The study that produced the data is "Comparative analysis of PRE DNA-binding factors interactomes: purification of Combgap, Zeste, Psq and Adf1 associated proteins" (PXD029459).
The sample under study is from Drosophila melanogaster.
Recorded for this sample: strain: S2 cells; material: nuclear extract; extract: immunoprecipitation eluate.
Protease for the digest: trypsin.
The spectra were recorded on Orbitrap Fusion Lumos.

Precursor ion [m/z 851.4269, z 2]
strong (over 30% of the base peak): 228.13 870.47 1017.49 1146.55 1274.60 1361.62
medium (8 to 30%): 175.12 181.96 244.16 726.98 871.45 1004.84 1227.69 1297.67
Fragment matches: 175.12 (y1), 228.13 (b2), 870.47 (y7), 1017.49 (y8), 1146.55 (y9), 1274.60 (y10), 1361.62 (y11)
Ranked matches:
* LNLSQEM(+15.99)PEELVQR (99%)
Chemical formula: C71H120N20O26S
Monoisotopic mass: 1700.8403 Da
Error: -0.6 ppm
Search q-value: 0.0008
From protein: Eukaryotic translation initiation factor 3 subunit E (eIF3e, O77410)
Location: 61-74
Taxon: Drosophila melanogaster
Observed mass: 1700.839 Da
Order not shown by the fragments: L1-N2, P8-Q13